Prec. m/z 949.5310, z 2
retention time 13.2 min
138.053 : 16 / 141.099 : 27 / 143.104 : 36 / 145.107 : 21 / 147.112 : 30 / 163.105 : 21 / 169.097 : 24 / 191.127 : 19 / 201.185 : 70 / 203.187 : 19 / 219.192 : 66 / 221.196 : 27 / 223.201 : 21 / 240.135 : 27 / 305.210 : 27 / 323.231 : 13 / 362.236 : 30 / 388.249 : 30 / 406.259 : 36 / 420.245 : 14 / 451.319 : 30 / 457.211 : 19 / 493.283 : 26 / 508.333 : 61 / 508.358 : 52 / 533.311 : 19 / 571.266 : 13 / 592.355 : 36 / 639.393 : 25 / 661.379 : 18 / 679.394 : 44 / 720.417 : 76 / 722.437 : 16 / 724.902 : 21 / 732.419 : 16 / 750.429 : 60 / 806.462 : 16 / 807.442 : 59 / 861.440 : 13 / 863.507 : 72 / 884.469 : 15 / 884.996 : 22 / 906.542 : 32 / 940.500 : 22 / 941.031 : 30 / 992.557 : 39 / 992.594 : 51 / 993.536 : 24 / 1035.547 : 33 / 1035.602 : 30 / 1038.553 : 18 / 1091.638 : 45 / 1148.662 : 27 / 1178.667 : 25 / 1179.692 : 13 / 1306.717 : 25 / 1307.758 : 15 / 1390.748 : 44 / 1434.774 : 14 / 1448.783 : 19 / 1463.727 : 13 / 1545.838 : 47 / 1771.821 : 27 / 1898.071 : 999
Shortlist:
#1 (itraq8)-TSVSAIEVSPDGK(itraq8), highly likely, 90%
Mods: an iTRAQ 8-plex tag on the N-terminus and an iTRAQ 8-plex tag on K13 | Formula: C68[13C]14H140N20[15N]2O28 | Calculated monoisotopic mass: 1897.0618 Da | Matched intensity: 64% | Bonds covered: 11 of 12 | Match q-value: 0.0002 | Source protein: peptidylprolyl isomerase (Ahy_A01g004005, A0A445EUW6) | Residues: 246-258 | Taxon: Arachis hypogaea
Fragment ions:
- parent, 1898.071
- y(4), 720.417
- b(6), 863.507
- y(2), 508.333
- b(5), 750.429
- y(5), 807.442
- b(8), 1091.638
- b(4), 679.394
- b(11), 1390.748
- b(7), 992.557
- b(3), 592.355
- b(1), 406.259
- y(7), 1035.547
- parent-NH3++, 941.031
- y(1), 451.319
- intact tag, 305.210
- y(8), 1148.662
- b(2), 493.283
- b(9), 1178.667
- y(10), 1306.717
- b(4)-H2O, 661.379
- b(5)-H2O, 732.419
- a(5), 722.437

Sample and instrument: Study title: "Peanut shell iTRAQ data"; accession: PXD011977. Sampled organism(s): Arachis hypogaea. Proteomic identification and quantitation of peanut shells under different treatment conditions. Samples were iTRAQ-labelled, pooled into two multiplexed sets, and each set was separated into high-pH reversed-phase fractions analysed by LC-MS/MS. Conditions of this sample: run type: fraction series; material: shell; extract: high-pH reversed-phase peptide fraction; itraq channels: mixed treatment conditions. Protease for the digest: trypsin. The mass spectrometer was TripleTOF 5600.